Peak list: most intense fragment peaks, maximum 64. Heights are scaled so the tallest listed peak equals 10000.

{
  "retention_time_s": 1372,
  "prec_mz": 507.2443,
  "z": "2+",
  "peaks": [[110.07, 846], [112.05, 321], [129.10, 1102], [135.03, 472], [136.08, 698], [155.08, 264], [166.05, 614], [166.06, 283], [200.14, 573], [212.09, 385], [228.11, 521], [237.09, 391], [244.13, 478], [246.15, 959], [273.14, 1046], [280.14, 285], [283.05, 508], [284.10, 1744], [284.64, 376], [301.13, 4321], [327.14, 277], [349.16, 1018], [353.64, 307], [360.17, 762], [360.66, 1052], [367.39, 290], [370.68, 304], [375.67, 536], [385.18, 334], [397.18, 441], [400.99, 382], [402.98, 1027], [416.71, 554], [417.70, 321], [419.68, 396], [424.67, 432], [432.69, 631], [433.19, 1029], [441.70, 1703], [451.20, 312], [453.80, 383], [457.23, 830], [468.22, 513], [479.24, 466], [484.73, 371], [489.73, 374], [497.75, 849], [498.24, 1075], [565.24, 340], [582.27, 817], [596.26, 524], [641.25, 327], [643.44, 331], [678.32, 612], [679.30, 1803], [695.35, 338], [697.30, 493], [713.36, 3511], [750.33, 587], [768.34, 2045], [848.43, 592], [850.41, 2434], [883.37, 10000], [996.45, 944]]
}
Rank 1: YHASHTANL
Reliability: 0.99
Alternatives: -
PTMs: none; Calculated monoisotopic mass: 1012.4726 Da; Mass error: +1.4 ppm; Bond coverage: 6 of 8; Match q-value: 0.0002; Protein's organism: Homo sapiens; Neutral mass: 1012.474 Da
Explained peaks: 246.15 (y2 +NL), 713.36 (y7), 850.41 (y8 +H), 301.13 (b2 +YH), 596.26 (b5 +ASH), 697.30 (b6 +T), 349.16 (b6++), 768.34 (b7 +A), 441.70 (b8++ +N), 695.35 (y7-H2O), 416.71 (y8-H2O++), 679.30 (b6-H2O), 750.33 (b7-H2O), 375.67 (b7-H2O++), 432.69 (b8-H2O++), 273.14 (a2), 498.24 (precursor-H2O++), 397.18 (int ASHT), 110.07 (imm(H)), 136.08 (imm(Y))

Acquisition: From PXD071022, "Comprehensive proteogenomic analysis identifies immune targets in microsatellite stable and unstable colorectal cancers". The sample under study is from Homo sapiens. Recorded for this sample: material: primary tumor tissue (colon); clinical group: colorectal adenocarcinoma; extract: HLA class I peptides (W6/32 immunoprecipitation). Digestion: none; peptides measured without protease treatment. Spectra were acquired on Orbitrap Ascend.